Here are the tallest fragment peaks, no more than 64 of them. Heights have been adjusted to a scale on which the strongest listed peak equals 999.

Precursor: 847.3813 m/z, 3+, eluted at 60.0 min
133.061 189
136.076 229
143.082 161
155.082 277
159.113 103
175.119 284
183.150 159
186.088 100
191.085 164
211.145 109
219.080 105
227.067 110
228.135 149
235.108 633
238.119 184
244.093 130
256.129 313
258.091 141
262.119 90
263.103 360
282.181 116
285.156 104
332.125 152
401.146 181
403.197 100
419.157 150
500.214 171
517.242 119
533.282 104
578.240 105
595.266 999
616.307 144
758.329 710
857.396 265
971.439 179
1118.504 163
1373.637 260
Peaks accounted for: {"y1": 175.119, "y4": 595.266, "y5": 758.329, "y6": 857.396, "y7": 971.439, "y8": 1118.504, "y11": 1373.637, "b2": 263.103, "y4-NH3": 578.240, "b3-H2O": 332.125, "b4-H2O": 419.157, "a2": 235.108, "internal PG": 155.082, "internal QG": 186.088, "internal SM-CO": 191.085, "internal SM": 219.080, "internal VQ": 228.135, "internal PGT-H2O": 238.119, "internal PGT": 256.129, "internal PC[Carbamidomethyl]": 258.091, "internal FN": 262.119, "internal VQG": 285.156, "internal PGTF": 403.197, "internal PGTFN": 517.242, "internal PGTFNV": 616.307, "imm. Y": 136.076}
Proposed peptide: DFSSVQGVSMEPGTFNVYPC[Carbamidomethyl]YR
ID confidence: 90%
Next best: none found
Modifications: carbamidomethylation on C20 | Monoisotopic mass: 2539.1148 Da | Mass error: +2.9 ppm | Matched intensity: 81% | Bonds covered: 8 of 21 | From protein: Collagen alpha-1(XIV) chain (COL14A1, A0A9L0RD15) | Neutral mass: 2539.122 Da | Order taken from the database: D1-F2, S3-E11, P12-T14, P19-Y21

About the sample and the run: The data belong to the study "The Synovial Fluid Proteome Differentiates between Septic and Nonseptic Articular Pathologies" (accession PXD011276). The sample material stems from Equus caballus. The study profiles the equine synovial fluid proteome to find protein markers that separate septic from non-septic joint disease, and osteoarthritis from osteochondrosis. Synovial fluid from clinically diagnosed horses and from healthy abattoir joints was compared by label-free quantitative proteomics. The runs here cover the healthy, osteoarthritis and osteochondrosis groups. Conditions of this sample: material: synovial fluid; health: healthy; collection: post mortem, abattoir; extract: ProteoMiner low-abundance protein enrichment, on-bead tryptic digest. Proteins were cut into peptides with trypsin. MS instrument: Q Exactive.